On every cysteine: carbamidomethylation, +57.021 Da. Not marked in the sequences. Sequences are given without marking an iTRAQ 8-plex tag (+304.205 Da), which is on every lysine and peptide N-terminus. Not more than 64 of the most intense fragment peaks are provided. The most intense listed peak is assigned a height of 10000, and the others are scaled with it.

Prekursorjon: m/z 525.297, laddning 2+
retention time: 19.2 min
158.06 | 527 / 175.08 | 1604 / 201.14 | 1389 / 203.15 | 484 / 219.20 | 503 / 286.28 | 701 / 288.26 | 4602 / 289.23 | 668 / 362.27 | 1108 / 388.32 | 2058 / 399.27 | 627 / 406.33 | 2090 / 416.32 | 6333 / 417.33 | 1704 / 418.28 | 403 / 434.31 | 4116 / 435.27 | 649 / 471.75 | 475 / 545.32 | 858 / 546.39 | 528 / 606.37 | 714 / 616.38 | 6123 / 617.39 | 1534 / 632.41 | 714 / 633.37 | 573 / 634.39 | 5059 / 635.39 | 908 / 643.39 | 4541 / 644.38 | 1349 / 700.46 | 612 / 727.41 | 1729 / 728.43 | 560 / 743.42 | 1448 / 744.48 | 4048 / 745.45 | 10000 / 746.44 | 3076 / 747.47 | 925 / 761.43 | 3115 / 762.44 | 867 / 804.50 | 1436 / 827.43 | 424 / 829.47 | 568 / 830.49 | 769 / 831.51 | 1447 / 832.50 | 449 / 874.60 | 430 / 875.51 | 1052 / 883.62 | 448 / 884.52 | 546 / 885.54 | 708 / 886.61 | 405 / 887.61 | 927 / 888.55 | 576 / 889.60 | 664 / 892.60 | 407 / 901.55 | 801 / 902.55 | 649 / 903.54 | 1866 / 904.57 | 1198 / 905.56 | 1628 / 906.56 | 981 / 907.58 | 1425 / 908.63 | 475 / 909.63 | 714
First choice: EAELGAR
Confidence in the match: confident
Modified residues: only the fixed ones
Formula: C37[13C]7H76N13[15N]O15
Calculated monoisotopic mass: 1048.5820 Da
Bonds covered: 6 of 6
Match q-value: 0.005
Precursor neutral mass: 1048.579 Da
Order taken from the database: none
Fragment assignments: y1-NH3+ at 158.06 | y1+ at 175.08 | y3-NH3+ at 286.28 | y4-NH3+ at 399.27 | a1+ at 406.33 | y4+ at 416.32 | y4+ isotope at 417.33 | b1+ at 434.31 | b1+ isotope at 435.27 | y5+ at 545.32 | a3+ at 606.37 | y6+ at 616.38 | y6+ isotope at 617.39 | b3+ at 634.39 | b3+ isotope at 635.39 | b4+ at 747.47 | b5+ at 804.50 | b6+ at 875.51

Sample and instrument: The sample material stems from Rattus rattus. Sample conditions: material: INS-1E insulinoma cells; strain: INS-1E. The digest was prepared with trypsin. These are CID spectra acquired on LTQ Orbitrap Velos. Fragment m/z values are accurate only to about 0.5.